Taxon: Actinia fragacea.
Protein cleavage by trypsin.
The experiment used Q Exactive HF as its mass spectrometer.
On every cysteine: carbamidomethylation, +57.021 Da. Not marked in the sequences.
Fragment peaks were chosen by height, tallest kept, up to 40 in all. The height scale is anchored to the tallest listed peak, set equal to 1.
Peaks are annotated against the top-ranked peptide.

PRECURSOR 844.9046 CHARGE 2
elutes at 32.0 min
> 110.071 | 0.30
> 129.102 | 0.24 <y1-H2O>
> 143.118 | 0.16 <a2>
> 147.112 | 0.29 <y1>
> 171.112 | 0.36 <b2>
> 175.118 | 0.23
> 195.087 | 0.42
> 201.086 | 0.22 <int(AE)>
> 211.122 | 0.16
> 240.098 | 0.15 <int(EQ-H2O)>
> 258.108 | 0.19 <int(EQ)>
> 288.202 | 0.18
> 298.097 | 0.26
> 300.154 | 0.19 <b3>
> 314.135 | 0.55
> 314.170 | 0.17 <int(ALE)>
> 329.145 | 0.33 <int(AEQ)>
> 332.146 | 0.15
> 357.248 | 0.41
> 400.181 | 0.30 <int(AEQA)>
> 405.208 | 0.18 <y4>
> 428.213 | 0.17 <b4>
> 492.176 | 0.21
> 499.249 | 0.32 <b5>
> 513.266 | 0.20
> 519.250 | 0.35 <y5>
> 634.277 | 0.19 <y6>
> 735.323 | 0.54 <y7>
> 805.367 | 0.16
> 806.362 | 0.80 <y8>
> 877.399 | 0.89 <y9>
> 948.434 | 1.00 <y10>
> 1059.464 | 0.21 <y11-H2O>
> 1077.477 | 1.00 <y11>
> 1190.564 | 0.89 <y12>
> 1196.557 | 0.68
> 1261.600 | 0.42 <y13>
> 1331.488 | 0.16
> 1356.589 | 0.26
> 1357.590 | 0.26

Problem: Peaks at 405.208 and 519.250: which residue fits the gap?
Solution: Peak-to-peak difference 114.042; matches asparagine (N), residue mass 114.043.

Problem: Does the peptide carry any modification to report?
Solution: No.

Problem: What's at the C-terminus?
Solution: Residue: lysine (K).

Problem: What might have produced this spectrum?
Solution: VAEQALEAAATDNSGNK
Est. probability: 0.99
Looks chimeric with: HGHCPFFACGCPLK (2+, m/z 844.37): b2 at 195.09 | b3 at 332.15 | y3 at 357.25 | b4 at 492.18 | y7 at 805.37 | y10 at 1196.56 | b11 at 1331.49 | y11 at 1356.59